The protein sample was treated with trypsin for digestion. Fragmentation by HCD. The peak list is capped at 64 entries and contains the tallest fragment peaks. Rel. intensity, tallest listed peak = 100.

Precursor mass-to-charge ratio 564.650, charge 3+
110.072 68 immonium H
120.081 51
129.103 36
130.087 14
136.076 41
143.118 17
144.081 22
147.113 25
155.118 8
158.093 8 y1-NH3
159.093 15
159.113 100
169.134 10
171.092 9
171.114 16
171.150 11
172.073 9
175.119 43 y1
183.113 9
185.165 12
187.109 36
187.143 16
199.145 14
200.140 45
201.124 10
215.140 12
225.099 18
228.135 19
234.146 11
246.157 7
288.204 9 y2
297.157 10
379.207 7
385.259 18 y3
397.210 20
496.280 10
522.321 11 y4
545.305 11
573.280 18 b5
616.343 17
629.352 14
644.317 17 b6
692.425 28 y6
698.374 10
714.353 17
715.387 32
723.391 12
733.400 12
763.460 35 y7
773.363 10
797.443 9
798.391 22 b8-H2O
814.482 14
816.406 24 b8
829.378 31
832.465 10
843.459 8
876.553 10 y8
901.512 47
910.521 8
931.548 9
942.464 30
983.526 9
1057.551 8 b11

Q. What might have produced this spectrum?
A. RAVMDAATIAGLHPLR (confidence 0.99)

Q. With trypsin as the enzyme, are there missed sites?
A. 1 (after R1).

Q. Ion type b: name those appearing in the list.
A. b5, b6, b8 and b11.

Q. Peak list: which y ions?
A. y1, y2, y3, y4, y6, y7 and y8.